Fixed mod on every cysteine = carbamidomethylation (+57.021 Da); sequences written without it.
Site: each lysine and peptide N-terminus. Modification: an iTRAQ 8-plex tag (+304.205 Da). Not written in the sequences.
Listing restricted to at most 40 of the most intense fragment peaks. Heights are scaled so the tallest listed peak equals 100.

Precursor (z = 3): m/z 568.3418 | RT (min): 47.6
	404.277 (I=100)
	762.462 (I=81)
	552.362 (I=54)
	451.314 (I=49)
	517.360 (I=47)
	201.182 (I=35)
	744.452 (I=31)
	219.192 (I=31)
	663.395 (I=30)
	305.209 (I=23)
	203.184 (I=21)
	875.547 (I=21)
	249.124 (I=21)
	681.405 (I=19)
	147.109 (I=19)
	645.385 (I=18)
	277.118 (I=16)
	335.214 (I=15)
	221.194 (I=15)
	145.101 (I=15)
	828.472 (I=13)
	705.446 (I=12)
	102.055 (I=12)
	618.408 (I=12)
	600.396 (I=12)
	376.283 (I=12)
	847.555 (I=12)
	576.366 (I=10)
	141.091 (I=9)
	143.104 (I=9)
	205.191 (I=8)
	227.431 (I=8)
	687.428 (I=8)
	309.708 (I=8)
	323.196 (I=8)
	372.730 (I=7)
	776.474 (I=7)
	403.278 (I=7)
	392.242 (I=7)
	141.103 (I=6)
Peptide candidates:
#1 VLTSGIFETK 0.99
PTMs: only the fixed ones | Mass error: -5.3 ppm | Precursor neutral mass: 1702.004 Da | Order not shown by the fragments: none
Fragment ions: 451.31 y1, 552.36 y2, 681.41 y3, 828.47 y4, 404.28 b1, 517.36 b2, 618.41 b3, 705.45 b4, 762.46 b5, 875.55 b6, 663.40 y3-H2O, 600.40 b3-H2O, 687.43 b4-H2O, 744.45 b5-H2O, 376.28 a1, 847.56 a6, 249.12 int. FE-CO, 277.12 int. FE, 102.06 Imm-E, 305.21 whole tag

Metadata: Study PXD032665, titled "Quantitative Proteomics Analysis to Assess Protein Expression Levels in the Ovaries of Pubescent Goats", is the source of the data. Organism: Capra hircus. Sample details: strain: Anhui white goat; material: ovary; itraq mix: prepubertal and pubertal ovaries. The protease here was trypsin. Acquired on Q Exactive HF.